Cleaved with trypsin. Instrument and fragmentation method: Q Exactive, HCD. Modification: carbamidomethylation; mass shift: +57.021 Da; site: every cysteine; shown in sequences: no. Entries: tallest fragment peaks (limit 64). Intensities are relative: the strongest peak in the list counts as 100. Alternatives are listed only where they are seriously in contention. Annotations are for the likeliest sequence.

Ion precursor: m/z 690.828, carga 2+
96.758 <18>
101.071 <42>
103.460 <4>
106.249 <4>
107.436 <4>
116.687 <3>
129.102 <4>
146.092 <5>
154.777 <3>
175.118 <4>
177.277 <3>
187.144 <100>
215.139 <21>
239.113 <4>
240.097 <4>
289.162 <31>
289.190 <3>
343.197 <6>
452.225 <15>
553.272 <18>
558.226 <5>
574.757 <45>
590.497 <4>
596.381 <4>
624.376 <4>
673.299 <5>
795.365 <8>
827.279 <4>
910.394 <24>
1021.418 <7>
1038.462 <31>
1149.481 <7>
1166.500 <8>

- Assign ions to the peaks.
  {"y1 +R": 175.12, "y3 +GG": 289.16, "y4 +Y": 452.23, "y5 +T": 553.27, "y7 +NQ": 795.37, "y8 +D": 910.39, "y9 +Q": 1038.46, "b2 +TL": 215.14, "b3 +Q": 343.20, "y9-17": 1021.42, "y10-17": 1149.48, "y10-18^2": 574.76, "a2": 187.14, "imm Q": 101.07}

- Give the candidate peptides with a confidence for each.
  TLQQDNQTYGGR - high

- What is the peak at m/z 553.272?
  That's y5 at m/z 553.272, in other words the last 5 residues (TYGGR), charge 1+.

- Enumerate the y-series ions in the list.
  y1, y3, y4, y5, y7, y8 and y9.

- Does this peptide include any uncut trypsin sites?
  Zero.

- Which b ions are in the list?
  b2 and b3.